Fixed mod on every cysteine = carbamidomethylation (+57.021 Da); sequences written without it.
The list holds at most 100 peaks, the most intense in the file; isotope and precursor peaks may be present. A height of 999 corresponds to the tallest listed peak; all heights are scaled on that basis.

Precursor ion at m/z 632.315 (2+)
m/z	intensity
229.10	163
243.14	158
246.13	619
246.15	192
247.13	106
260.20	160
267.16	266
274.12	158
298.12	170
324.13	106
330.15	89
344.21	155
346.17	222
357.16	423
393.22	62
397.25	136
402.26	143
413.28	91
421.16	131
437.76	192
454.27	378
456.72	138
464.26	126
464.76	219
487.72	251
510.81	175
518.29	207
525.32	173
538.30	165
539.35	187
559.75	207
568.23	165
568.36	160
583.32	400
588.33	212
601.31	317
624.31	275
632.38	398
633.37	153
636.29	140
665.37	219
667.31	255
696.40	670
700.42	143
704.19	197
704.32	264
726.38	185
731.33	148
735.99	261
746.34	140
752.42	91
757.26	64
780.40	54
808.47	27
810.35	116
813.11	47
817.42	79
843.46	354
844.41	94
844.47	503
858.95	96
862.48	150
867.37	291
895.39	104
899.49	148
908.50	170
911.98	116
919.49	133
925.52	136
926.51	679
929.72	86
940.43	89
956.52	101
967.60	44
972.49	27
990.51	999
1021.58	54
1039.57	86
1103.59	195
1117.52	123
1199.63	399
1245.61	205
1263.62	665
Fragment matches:
260.20  y2 +LK
397.25  y3 +H
454.27  y4 +G
583.32  y5 +E
696.40  y6 +L
843.46  y7 +F
990.51  y8 +M[+15.9949]
1103.59  y9 +I
274.12  b2 +CI
421.16  b3 +M[+15.9949]
568.23  b4 +F
810.35  b6 +LE
867.37  b7 +G
1117.52  b9 +HL
926.51  y8-CH4SO
972.49  y8-H2O
357.16  b3-CH4SO
940.43  b8-CH4SO
246.13  a2
1263.62  precursor
324.13  internal EGH
247.13  a2 isotope
Best hit: CIM[+15.9949]FLEGHLK
Confidence in the match: 99%
Runners-up: none
Formula: C56H90N14O15S2
Monoisotopic mass: 1262.6152 Da
Intensity explained: 41%
Cleavages seen: 9 of 9
Observed mass: 1262.615 Da

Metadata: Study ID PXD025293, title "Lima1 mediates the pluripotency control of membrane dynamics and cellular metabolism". The sample is from Mus musculus. The sample was digested using trypsin. Measurements were performed with timsTOF Pro as the instrument. The peak lists were processed by MaxQuant, which moves fragments of known charge to their 1+ m/z.